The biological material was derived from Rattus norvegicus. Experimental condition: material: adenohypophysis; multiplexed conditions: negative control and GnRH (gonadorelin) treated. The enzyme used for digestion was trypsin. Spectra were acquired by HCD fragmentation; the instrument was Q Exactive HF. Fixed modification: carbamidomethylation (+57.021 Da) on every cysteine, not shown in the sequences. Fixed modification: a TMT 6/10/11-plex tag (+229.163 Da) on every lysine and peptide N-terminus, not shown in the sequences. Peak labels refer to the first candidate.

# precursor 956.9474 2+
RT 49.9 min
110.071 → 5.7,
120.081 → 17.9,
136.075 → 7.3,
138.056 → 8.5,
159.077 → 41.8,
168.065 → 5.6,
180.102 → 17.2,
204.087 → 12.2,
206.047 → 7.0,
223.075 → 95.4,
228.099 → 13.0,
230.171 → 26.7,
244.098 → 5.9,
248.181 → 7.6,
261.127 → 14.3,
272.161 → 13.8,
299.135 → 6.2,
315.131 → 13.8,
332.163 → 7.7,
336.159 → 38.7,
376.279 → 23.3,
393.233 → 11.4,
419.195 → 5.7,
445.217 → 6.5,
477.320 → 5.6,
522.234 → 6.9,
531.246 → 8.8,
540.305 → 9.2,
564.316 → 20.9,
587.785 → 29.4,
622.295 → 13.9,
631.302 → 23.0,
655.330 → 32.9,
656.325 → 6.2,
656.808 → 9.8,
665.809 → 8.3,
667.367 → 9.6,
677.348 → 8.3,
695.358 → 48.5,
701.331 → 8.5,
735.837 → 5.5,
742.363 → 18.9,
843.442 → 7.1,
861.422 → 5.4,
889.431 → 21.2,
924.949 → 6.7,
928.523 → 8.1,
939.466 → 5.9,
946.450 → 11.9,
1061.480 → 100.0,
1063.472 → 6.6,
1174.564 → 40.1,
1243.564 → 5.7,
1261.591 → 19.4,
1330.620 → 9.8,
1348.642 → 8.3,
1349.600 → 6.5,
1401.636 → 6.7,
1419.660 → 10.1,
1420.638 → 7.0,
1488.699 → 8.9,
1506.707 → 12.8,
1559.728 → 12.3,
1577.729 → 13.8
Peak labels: immonium F 120.081, immonium Y 136.075, y2-64 159.077, y2 223.075, cleaved tag 230.171, internal IM(+15.99) 261.127, y3-64 272.161, internal AIM(+15.99) 332.163, y3 336.159, b1 393.233, internal SAIM(+15.99) 419.195, b2 540.305, b3 655.330, b4 742.363, b5 889.431, prec-64^2+ 924.949, b6 946.450, b7 1061.480, b8 1174.564, b9 1261.591, b10-18 1330.620, b10 1348.642, b11-18 1401.636, b11 1419.660, b12-18 1488.699, b12 1506.707, b13-18 1559.728, b13 1577.729
Likeliest peptide: YFDSFGDLSSASAIM(+15.99)G
Certainty: very strong, 99%
Modified residues: oxidation on M15
Chemical formula: C82[13C]4H126N17[15N]O29S